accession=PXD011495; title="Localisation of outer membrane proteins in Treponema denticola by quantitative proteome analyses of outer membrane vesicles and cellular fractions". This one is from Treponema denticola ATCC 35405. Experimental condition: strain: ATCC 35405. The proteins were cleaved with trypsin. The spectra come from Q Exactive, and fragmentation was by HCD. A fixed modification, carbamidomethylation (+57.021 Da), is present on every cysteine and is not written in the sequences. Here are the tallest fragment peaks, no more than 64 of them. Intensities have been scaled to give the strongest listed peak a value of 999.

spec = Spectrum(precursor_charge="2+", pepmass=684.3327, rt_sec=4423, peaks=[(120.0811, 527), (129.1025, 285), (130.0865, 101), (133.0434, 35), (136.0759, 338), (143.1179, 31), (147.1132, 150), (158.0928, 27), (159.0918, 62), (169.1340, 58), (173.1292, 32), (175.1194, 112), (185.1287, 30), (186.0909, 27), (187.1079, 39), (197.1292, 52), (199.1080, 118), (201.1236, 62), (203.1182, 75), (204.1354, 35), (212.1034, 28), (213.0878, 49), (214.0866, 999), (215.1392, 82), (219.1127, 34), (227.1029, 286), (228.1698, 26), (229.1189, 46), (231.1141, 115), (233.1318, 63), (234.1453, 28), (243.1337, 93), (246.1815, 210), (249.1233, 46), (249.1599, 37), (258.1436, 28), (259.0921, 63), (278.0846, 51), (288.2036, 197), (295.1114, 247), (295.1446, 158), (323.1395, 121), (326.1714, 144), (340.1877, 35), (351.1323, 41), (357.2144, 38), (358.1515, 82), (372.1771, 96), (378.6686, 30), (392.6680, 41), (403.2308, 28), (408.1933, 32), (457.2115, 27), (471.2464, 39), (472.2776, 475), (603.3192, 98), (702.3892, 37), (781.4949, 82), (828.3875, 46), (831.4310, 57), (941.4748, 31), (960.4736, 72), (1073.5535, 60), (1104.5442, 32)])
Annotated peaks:
* 147.1132 = y1
* 246.1815 = y2
* 472.2776 = y4
* 603.3192 = y5
* 702.3892 = y6
* 831.4310 = y7
* 960.4736 = y8
* 1073.5535 = y9
* 295.1114 = b2
* 408.1933 = b3
* 129.1025 = y1-H2O
* 130.0865 = y1-NH3
* 228.1698 = y2-H2O
* 357.2144 = y3-H2O
* 231.1141 = b2-CH4SO
* 326.1714 = int PEV
* 372.1771 = int IEE
* 457.2115 = int EVMP
* 471.2464 = int IEEV
* 120.0811 = imm F
Suggested sequence: FM[+15.9949]IEEVMPEVK, almost certain
Elemental formula: C61H98N12O19S2
Share of listed intensity explained: 42%
Cleavages seen: 8 of 10
Organism: Treponema denticola
Neutral mass: 1366.651 Da
Stretches of unproven order: F1-M2, P8-E9